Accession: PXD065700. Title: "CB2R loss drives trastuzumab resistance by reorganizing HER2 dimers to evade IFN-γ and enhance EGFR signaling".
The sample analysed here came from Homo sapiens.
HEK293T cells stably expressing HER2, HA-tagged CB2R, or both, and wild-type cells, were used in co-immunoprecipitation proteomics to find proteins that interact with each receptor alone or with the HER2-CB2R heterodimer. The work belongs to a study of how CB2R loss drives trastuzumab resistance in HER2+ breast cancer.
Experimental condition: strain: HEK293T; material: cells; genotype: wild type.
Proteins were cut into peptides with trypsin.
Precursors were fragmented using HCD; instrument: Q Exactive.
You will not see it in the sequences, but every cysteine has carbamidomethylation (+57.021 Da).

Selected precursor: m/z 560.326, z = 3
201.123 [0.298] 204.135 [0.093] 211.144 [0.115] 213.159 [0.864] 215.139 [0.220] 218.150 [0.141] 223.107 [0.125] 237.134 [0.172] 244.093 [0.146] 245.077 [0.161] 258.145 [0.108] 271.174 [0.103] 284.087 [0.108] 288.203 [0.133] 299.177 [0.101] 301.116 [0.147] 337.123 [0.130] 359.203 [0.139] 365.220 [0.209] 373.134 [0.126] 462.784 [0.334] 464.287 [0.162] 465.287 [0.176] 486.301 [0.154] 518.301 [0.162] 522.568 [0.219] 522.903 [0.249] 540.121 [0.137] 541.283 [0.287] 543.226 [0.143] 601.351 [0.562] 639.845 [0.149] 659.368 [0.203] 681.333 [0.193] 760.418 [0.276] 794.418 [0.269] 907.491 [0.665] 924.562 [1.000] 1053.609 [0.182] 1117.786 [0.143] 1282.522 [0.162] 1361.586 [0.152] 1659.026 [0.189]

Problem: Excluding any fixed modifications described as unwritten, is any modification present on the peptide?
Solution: No modifications to list.

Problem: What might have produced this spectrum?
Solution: VLLGQDEPLIHVFAK
Confidence in the match: 0.99

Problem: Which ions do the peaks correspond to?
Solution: y8 at 924.562 | b2 at 213.159 | y5 at 601.351 | y8^2 at 462.784 | y2-NH3 at 201.123 | y3 at 365.220 | y9 at 1053.609 | int. HV at 237.134 | y9-H2O^2 at 518.301 | y4 at 464.287 | int. DE at 245.077 | y11-H2O^2 at 639.845 | int. GQD at 301.116 | int. QD at 244.093 | y2 at 218.150 | int. QDE at 373.134 | int. PL at 211.144

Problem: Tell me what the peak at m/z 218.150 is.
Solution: The peak at m/z 218.150 belongs to y2, i.e. the last 2 residues (AK), charge 1+.

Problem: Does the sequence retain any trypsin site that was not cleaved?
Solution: It has none.